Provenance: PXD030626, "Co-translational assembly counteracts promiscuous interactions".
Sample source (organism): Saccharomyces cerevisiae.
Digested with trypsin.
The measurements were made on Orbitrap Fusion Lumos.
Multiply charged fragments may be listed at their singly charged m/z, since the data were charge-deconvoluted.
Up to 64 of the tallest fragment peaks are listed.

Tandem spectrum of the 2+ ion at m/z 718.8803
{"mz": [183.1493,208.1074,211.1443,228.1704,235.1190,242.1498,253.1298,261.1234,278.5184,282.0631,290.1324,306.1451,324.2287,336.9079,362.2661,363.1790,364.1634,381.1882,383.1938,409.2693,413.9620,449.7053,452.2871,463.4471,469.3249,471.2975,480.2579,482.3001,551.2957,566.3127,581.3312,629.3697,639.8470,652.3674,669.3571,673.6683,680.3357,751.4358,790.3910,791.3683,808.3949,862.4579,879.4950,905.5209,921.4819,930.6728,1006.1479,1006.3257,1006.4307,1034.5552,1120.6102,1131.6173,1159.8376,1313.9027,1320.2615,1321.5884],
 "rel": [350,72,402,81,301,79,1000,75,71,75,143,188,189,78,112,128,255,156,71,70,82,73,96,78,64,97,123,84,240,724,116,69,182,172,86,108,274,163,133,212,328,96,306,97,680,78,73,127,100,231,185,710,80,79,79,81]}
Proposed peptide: SAFPLLQEAVQPH
Match confidence: confident, 99%
Theoretical neutral mass: 1435.7460 Da; Error: +0.1 ppm; Explained intensity: 71%; Bond coverage: 10 of 12; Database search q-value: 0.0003; Protein: DNA-directed RNA polymerase I subunit RPA135 (RPA135, P22138); Order not fixed by the main ion series: S1-A2, P12-H13
Labelled peaks:
253.13  y2+
381.19  y3+
480.26  y4+
551.30  y5+
680.34  y6+
808.39  y7+
921.48  y8+
1034.56  y9+
1131.62  y10+
566.31  y10++
639.85  y11++
306.15  b3+
629.37  b6+
235.12  y2-H2O+
363.18  y3-H2O+
364.16  y3-NH3+
790.39  y7-H2O+
791.37  y7-NH3+
183.15  internal-PL-CO
211.14  internal-PL
242.15  internal-LQ
324.23  internal-PLL
452.29  internal-PLLQ
471.30  internal-FPLL
581.33  internal-PLLQE
652.37  internal-PLLQEA